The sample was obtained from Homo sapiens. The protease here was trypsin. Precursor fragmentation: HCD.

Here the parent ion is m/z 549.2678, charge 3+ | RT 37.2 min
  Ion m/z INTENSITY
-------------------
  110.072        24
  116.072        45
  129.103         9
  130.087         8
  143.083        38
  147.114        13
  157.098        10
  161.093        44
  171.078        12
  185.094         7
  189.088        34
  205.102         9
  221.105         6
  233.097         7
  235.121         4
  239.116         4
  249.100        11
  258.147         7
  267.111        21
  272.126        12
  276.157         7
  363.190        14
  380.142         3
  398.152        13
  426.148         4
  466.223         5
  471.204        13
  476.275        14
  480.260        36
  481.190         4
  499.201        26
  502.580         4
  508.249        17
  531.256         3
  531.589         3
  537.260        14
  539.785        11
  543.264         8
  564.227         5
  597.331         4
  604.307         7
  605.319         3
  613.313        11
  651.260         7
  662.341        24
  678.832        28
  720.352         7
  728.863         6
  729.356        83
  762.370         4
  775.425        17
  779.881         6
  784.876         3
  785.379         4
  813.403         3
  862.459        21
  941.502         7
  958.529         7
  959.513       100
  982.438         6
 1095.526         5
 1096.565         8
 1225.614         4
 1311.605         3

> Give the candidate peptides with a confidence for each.
1) STTMEHPSLGQ[Deamidated]LSEK | probable, 90%

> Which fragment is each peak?
147.114 y1
276.157 y2
363.190 y3
476.275 y4
605.319 y5
662.341 y6
775.425 y7
862.459 y8
959.513 y9
480.260 y9(2+)
1096.565 y10
1225.614 y11
613.313 y11(2+)
678.832 y12(2+)
729.356 y13(2+)
779.881 y14(2+)
189.088 b2
129.103 y1-H2O
130.087 y1-NH3
258.147 y2-H2O
941.502 y9-H2O
539.785 y10-H2O(2+)
604.307 y11-H2O(2+)
720.352 y13-H2O(2+)
171.078 b2-H2O
272.126 b3-H2O
161.093 a2
543.264 precursor-H2O(3+)
157.098 internal PS-CO
185.094 internal PS
205.102 internal TM-CO
233.097 internal TM
235.121 internal HP
239.116 internal EH-CO
249.100 internal EH-H2O
267.111 internal EH
380.142 internal MEH-H2O
398.152 internal MEH
499.201 internal TMEH
597.331 internal PSLGQ[Deamidated]L
110.072 immonium H

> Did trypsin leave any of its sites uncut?
No.